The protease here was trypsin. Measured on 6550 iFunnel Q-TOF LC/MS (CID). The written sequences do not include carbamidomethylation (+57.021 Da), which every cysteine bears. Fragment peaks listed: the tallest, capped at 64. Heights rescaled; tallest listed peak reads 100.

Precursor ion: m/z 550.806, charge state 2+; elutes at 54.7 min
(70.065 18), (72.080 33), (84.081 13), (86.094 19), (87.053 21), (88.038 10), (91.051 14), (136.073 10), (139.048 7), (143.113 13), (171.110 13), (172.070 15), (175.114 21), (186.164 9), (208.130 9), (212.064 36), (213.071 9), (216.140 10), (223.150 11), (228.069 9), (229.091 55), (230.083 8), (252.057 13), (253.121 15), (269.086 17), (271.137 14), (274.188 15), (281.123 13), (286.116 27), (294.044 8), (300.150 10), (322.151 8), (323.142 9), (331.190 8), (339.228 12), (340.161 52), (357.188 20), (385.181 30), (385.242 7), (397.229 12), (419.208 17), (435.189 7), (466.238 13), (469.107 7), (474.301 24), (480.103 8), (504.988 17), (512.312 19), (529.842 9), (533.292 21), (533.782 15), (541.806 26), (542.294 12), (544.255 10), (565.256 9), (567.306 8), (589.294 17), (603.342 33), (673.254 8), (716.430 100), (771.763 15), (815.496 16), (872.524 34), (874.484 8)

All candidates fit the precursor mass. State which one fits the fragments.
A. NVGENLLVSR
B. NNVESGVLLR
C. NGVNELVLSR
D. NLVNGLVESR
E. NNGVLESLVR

NNGVLESLVR, choice E.

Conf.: very high, 99%
Assignments:
  72.08 Imm-V
  86.09 Imm-L/I
  172.07 int NG
  212.06 b2-NH3
  229.09 b2
  269.09 b3-NH3
  271.14 int NGV
  274.19 y2
  286.12 b3
  357.19 a4
  385.18 b4
  474.30 y4
  541.81 p-H2O 2+
  542.29 p-NH3 2+
  603.34 y5
  716.43 y6
  815.50 y7
  872.52 y8